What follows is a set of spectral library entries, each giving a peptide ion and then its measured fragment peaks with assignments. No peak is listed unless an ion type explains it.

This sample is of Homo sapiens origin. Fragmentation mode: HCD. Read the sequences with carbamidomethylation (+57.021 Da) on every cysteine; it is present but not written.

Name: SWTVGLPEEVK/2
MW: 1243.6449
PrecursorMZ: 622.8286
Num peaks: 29
129.10 11 y1-H2O+
130.09 8 y1-NH3+
147.11 11 y1+
159.09 11 immonium W
173.13 13 internal-TV-CO
183.11 7 internal-TV-H2O
199.11 5 internal-PE-CO
201.12 7 internal-TV
227.10 17 internal-PE
240.13 9 internal-TVG-H2O
246.12 66 a2+
246.18 12 y2+
256.11 4 b2-H2O+
258.14 5 internal-TVG
274.12 63 b2+
356.15 39 internal-PEE
357.16 37 b3-H2O+
357.21 11 y3-H2O+
375.17 14 b3+
375.22 8 y3+
455.21 19 internal-PEEV
477.27 7 y9-H2O++
504.27 3 y4+
583.31 6 y5-H2O+
601.32 100 y5+
714.40 16 y6+
771.42 87 y7+
870.49 32 y8+
971.54 49 y9+
Match probability: 0.99

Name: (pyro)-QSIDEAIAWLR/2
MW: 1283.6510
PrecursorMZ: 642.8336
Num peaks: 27
159.09 8 immonium W
175.12 30 y1+
201.12 6 internal-SI
217.08 5 internal-DE-CO
229.12 12 internal-ID
245.08 48 internal-DE
271.18 7 y2-NH3+
284.16 7 a3+
288.20 29 y2+
294.15 9 b3-H2O+
298.10 5 internal-DEA-H2O
312.16 12 b3+
316.11 31 internal-DEA
358.16 8 internal-IDE
427.18 39 b4+
429.20 5 internal-IDEA
474.28 39 y3+
538.21 6 b5-H2O+
545.32 100 y4+
556.23 32 b5+
609.25 10 b6-H2O+
627.26 27 b6+
658.41 65 y5+
729.44 63 y6+
740.35 7 b7+
858.48 20 y7+
973.51 24 y8+
Match probability: 0.99

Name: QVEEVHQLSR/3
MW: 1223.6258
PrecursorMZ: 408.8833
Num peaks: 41
110.07 50 immonium H
158.09 4 y1-NH3+
175.12 13 y1+
183.11 100 internal-LS-H2O
200.14 11 a2+
201.12 4 internal-LS
209.14 4 internal-VH-CO
210.12 16 b2-H2O+
211.11 15 b2-NH3+
228.14 1 b2+
229.12 2 internal-VE
231.10 3 internal-EE-CO
237.14 16 internal-VH
241.08 11 internal-EE-H2O
245.12 4 y2-NH3+
259.09 12 internal-EE
262.15 22 y2+
266.13 7 internal-HQ
320.68 8 y5++
329.18 1 a3+
339.17 8 b3-H2O+
340.15 5 b3-NH3+
358.16 3 internal-VEE
365.19 3 internal-VHQ
370.21 7 y6++
375.24 46 y3+
416.70 1 b7-H2O++
425.73 4 y7-H2O++
434.74 1 y7++
468.21 31 b4-H2O+
485.29 12 y4-H2O+
486.27 12 y4-NH3+
490.25 8 y8-H2O++
494.24 2 internal-EVHQ
499.26 1 y8++
499.76 1 y8++ iso1
503.30 83 y4+
567.28 24 b5-H2O+
640.35 27 y5+
739.42 7 y6+
868.47 1 y7+
Match probability: 0.99